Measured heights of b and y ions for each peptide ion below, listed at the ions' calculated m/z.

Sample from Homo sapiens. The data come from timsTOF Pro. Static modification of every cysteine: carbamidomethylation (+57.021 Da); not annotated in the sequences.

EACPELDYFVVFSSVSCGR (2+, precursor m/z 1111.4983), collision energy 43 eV
MZ 361.1176 INT 547 (b3)
MZ 392.1711 INT 457 (y3)
MZ 479.2031 INT 999 (y4)
MZ 578.2715 INT 476 (y5)
MZ 587.2130 INT 243 (b5)
MZ 665.3035 INT 542 (y6)
MZ 700.2971 INT 190 (b6)
MZ 752.3356 INT 552 (y7)
MZ 815.3240 INT 314 (b7)
MZ 899.4040 INT 647 (y8)
MZ 978.3873 INT 357 (b8)
MZ 998.4724 INT 457 (y9)
MZ 1097.5408 INT 176 (y10)
MZ 1125.4557 INT 209 (b9)
MZ 1224.5242 INT 366 (b10)
MZ 1244.6093 INT 500 (y11)
MZ 1323.5925 INT 409 (b11)
MZ 1522.6995 INT 43 (y13)
MZ 1557.6930 INT 247 (b13)

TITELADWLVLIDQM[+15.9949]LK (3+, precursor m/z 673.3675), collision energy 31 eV
MZ 316.1867 INT 999 (b3)
MZ 535.2908 INT 252 (y4)
MZ 763.4019 INT 810 (y6)
MZ 876.4859 INT 620 (y7)
MZ 930.4567 INT 599 (b8)
MZ 975.5543 INT 883 (y8)

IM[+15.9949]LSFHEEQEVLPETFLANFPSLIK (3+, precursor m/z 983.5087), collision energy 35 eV
MZ 373.1887 INT 345 (b6++)
MZ 460.3130 INT 361 (y4)
MZ 557.3657 INT 382 (y5)
MZ 630.7819 INT 999 (b10++)
MZ 680.3161 INT 649 (b11++)
MZ 690.3821 INT 173 (y12++)
MZ 704.4341 INT 502 (y6)
MZ 736.8582 INT 570 (b12++)
MZ 738.9085 INT 847 (y13++)
MZ 795.4505 INT 455 (y14++)
MZ 818.4771 INT 649 (y7)
MZ 889.5142 INT 183 (y8)
MZ 900.4296 INT 795 (b15++)
MZ 909.5060 INT 445 (y16++)
MZ 973.9639 INT 445 (b16++)
MZ 1002.5983 INT 105 (y9)
MZ 1030.5059 INT 518 (b17++)
MZ 1123.0459 INT 356 (b19++)
MZ 1131.5139 INT 183 (b9)
MZ 1149.6666 INT 47 (y10)
MZ 1345.1646 INT 251 (b23++)
MZ 1472.7090 INT 141 (b12)
MZ 1476.8097 INT 162 (y13)

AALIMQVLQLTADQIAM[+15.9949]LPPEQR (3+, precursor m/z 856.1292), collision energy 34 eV
MZ 256.1656 INT 52 (b3)
MZ 369.2496 INT 361 (b4)
MZ 432.2201 INT 298 (y3)
MZ 500.2901 INT 555 (b5)
MZ 529.2729 INT 282 (y4)
MZ 599.8161 INT 685 (y10++)
MZ 626.3256 INT 580 (y5)
MZ 628.3487 INT 256 (b6)
MZ 692.8481 INT 628 (y12++)
MZ 727.4171 INT 502 (b7)
MZ 739.4097 INT 455 (y6)
MZ 743.3719 INT 377 (y13++)
MZ 840.5012 INT 413 (b8)
MZ 886.4451 INT 999 (y7)
MZ 920.4853 INT 235 (y16++)
MZ 957.4822 INT 366 (y8)
MZ 968.5598 INT 387 (b9)
MZ 1034.0488 INT 586 (y18++)
MZ 1081.6438 INT 267 (b10)
MZ 1099.5691 INT 528 (y19++)
MZ 1182.6915 INT 246 (b11)
MZ 1496.8141 INT 58 (b14)

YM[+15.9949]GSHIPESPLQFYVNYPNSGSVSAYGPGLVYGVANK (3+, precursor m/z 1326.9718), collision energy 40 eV
MZ 332.1928 INT 892 (y3)
MZ 488.2827 INT 601 (y5)
MZ 651.3461 INT 727 (y6)
MZ 705.3025 INT 281 (b6)
MZ 752.3505 INT 795 (b13++)
MZ 968.9918 INT 689 (y20++)
MZ 1017.5728 INT 659 (y10)
MZ 1021.9695 INT 504 (b17++)
MZ 1050.5234 INT 873 (y21++)
MZ 1074.5942 INT 562 (y11)
MZ 1199.5441 INT 592 (b21++)
MZ 1237.6576 INT 582 (y12)
MZ 1336.1104 INT 659 (b24++)
MZ 1371.6289 INT 999 (b25++)
MZ 1395.7267 INT 427 (y14)
MZ 1453.1605 INT 446 (b26++)
MZ 1481.6713 INT 989 (b27++)

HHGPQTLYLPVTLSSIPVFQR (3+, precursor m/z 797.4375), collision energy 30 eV
MZ 303.1775 INT 387 (y2)
MZ 323.6872 INT 989 (y5++)
MZ 380.2292 INT 725 (y6++)
MZ 450.2459 INT 838 (y3)
MZ 467.7301 INT 358 (b8++)
MZ 524.2722 INT 735 (b9++)
MZ 549.3143 INT 475 (y4)
MZ 557.2579 INT 338 (b5)
MZ 572.7985 INT 798 (b10++)
MZ 622.3328 INT 353 (b11++)
MZ 646.3671 INT 730 (y5)
MZ 672.3877 INT 426 (y12++)
MZ 672.8566 INT 607 (b12++)
MZ 729.3986 INT 661 (b13++)
MZ 759.4512 INT 999 (y6)
MZ 771.3896 INT 343 (b7)
MZ 772.9146 INT 661 (b14++)
MZ 816.4307 INT 323 (b15++)
MZ 846.4832 INT 309 (y7)
MZ 872.9727 INT 358 (b16++)
MZ 933.5153 INT 441 (y8)
MZ 934.4530 INT 235 (b8)
MZ 1046.5994 INT 245 (y9)
MZ 1047.5370 INT 431 (b9)
MZ 1147.6470 INT 98 (y10)
MZ 1243.6582 INT 196 (b11)

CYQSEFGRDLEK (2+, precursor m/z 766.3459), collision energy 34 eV
MZ 452.1598 INT 999 (b3)
MZ 539.1918 INT 854 (b4)
MZ 660.3675 INT 650 (y5)
MZ 864.4574 INT 669 (y7)
MZ 1080.5320 INT 349 (y9)
MZ 1208.5906 INT 320 (y10)
MZ 1256.5365 INT 941 (b10)

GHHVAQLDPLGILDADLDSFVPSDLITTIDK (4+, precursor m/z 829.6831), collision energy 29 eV
MZ 551.8032 INT 787 (y10++)
MZ 563.2936 INT 906 (b11++)
MZ 577.3192 INT 804 (y5)
MZ 690.4033 INT 999 (y6)
MZ 858.4217 INT 880 (b8)
MZ 940.9787 INT 186 (b18++)
MZ 1058.0289 INT 610 (b20++)
MZ 1102.5990 INT 652 (y10)
MZ 1107.5631 INT 643 (b21++)

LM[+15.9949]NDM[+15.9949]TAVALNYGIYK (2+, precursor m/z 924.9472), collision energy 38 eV
MZ 261.1267 INT 889 (b2)
MZ 310.1761 INT 999 (y2)
MZ 375.1697 INT 313 (b3)
MZ 480.2816 INT 550 (y4)
MZ 490.1966 INT 914 (b4)
MZ 637.2320 INT 737 (b5)
MZ 643.3450 INT 457 (y5)
MZ 738.2797 INT 601 (b6)
MZ 757.3879 INT 381 (y6)
MZ 809.3168 INT 245 (b7)
MZ 870.4720 INT 245 (y7)
MZ 908.3852 INT 457 (b8)
MZ 941.5091 INT 626 (y8)
MZ 1040.5775 INT 525 (y9)
MZ 1092.5063 INT 863 (b10)
MZ 1111.6146 INT 931 (y10)
MZ 1359.6978 INT 178 (y12)
MZ 1369.6127 INT 364 (b12)

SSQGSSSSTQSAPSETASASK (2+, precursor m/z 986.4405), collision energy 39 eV
MZ 392.2140 INT 487 (y4)
MZ 447.1834 INT 495 (b5)
MZ 463.2511 INT 878 (y5)
MZ 621.2474 INT 669 (b7)
MZ 708.2795 INT 764 (b8)
MZ 877.4261 INT 652 (y9)
MZ 948.4633 INT 78 (y10)
MZ 1024.4177 INT 365 (b11)
MZ 1035.4952 INT 999 (y11)
MZ 1095.4548 INT 287 (b12)
MZ 1163.5538 INT 860 (y12)
MZ 1264.6016 INT 321 (y13)
MZ 1351.6335 INT 339 (y14)
MZ 1438.6656 INT 704 (y15)

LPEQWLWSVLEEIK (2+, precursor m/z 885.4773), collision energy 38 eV
MZ 340.1867 INT 999 (b3)
MZ 631.3661 INT 838 (y5)
MZ 654.3246 INT 473 (b5)
MZ 730.4345 INT 462 (y6)
MZ 767.4086 INT 107 (b6)
MZ 817.4666 INT 591 (y7)
MZ 953.4880 INT 827 (b7)
MZ 1003.5459 INT 311 (y8)
MZ 1040.5200 INT 398 (b8)
MZ 1116.6299 INT 97 (y9)
MZ 1139.5884 INT 462 (b9)
MZ 1302.7092 INT 795 (y10)

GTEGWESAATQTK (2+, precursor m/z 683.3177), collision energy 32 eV
MZ 288.1190 INT 448 (b3)
MZ 345.1405 INT 477 (b4)
MZ 477.2668 INT 505 (y4)
MZ 531.2198 INT 723 (b5)
MZ 548.3038 INT 276 (y5)
MZ 619.3409 INT 528 (y6)
MZ 660.2624 INT 522 (b6)
MZ 706.3730 INT 660 (y7)
MZ 835.4156 INT 999 (y8)
MZ 1021.4949 INT 368 (y9)
MZ 1078.5164 INT 241 (y10)

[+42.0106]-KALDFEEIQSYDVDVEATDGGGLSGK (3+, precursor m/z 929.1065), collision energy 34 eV
MZ 242.1499 INT 519 (b2)
MZ 470.2609 INT 773 (b4)
MZ 558.7822 INT 932 (b9++)
MZ 835.3812 INT 626 (y17++)
MZ 1116.5571 INT 460 (b9)
MZ 1158.5293 INT 999 (y22++)
MZ 1272.5848 INT 539 (y24++)